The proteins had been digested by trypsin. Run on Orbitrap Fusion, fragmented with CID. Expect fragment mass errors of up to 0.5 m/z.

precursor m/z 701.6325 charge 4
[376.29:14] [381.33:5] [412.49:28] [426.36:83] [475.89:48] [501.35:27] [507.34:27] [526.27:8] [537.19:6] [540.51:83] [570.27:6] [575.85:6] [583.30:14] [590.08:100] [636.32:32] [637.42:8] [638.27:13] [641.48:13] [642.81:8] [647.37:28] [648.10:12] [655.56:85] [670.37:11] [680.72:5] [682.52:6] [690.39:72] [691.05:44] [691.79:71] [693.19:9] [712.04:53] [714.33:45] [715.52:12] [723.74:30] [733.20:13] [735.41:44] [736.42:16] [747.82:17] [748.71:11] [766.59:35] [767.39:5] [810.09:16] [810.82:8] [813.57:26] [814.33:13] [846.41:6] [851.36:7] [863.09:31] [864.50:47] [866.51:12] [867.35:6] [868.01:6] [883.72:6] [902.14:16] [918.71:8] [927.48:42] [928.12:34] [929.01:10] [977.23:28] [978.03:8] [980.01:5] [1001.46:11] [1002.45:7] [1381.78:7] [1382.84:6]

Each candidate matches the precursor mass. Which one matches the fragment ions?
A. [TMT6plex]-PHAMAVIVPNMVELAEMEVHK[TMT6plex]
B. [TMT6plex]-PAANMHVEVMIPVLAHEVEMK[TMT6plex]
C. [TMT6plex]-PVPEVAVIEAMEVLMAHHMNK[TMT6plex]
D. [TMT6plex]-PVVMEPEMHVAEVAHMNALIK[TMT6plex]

Best fit: B

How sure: very strong, 99%
Assignments:
* 376.29 = y_1
* 426.36 = b_6++
* 475.89 = b_7++
* 501.35 = y_6++
* 507.34 = y_2
* 540.51 = b_8++
* 575.85 = y_13+++
* 583.30 = b_4
* 590.08 = b_9++
* 636.32 = y_3
* 637.42 = y_3 iso1
* 642.81 = y_9++
* 655.56 = b_10++
* 682.52 = y_10-H2O++
* 690.39 = b_17+++
* 691.79 = y_10++
* 712.04 = b_11++
* 714.33 = b_5
* 715.52 = b_5 iso1
* 723.74 = b_18+++
* 735.41 = y_4
* 736.42 = y_4 iso1
* 747.82 = y_11++
* 766.59 = b_19+++
* 810.09 = b_13++
* 813.57 = y_12++
* 846.41 = y_5-H2O
* 851.36 = b_6
* 863.09 = y_13++
* 864.50 = y_5
* 866.51 = b_14++
* 902.14 = b_15++
* 918.71 = y_14-H2O++
* 927.48 = y_14++
* 977.23 = y_15++
* 1001.46 = y_6
* 1002.45 = y_6 iso1
* 1381.78 = y_10
* 1382.84 = y_10 iso1